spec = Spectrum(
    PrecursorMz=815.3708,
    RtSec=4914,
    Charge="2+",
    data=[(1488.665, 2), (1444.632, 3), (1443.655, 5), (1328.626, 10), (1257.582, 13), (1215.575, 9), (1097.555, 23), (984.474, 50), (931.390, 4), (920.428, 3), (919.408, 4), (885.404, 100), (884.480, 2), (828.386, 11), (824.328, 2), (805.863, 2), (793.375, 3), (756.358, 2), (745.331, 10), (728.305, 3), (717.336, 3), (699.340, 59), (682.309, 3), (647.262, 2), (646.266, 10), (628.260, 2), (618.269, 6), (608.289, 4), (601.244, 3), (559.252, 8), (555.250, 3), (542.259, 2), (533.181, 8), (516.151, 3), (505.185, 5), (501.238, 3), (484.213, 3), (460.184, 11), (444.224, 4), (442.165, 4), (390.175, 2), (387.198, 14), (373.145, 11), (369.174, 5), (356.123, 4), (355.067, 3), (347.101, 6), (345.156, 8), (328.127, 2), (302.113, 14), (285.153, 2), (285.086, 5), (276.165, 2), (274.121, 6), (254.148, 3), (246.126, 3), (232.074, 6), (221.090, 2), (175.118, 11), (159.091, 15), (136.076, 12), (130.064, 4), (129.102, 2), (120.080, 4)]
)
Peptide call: WDAC[Carbamidomethyl]LVGEPTNPDR (prob. 99%)
Chemical formula: C69H104N20O24S | Theoretical neutral mass: 1628.7253 Da | Precursor error: +1.1 ppm | Explained intensity: 78% | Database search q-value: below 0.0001 | Neutral mass: 1628.727 Da
Fragment matches: 175.118 is y1; 387.198 is y3; 501.238 is y4; 699.340 is y6; 828.386 is y7; 885.404 is y8; 984.474 is y9; 1097.555 is y10; 1257.582 is y11; 1328.626 is y12; 1443.655 is y13; 302.113 is b2; 373.145 is b3; 533.181 is b4; 646.266 is b5; 745.331 is b6; 931.390 is b8; 484.213 is y4-17; 682.309 is y6-17; 628.260 is b5-18; 274.121 is a2; 345.156 is a3; 505.185 is a4; 618.269 is a5; 717.336 is a6; 232.074 is int(AC[Carbamidomethyl]); 347.101 is int(DAC[Carbamidomethyl]); 444.224 is int(AC[Carbamidomethyl]LV); 460.184 is int(DAC[Carbamidomethyl]L); 159.091 is imm. W

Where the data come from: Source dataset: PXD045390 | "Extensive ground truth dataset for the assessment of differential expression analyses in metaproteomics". Proteins were digested with trypsin. Precursors were fragmented using HCD; instrument: Orbitrap Exploris 480.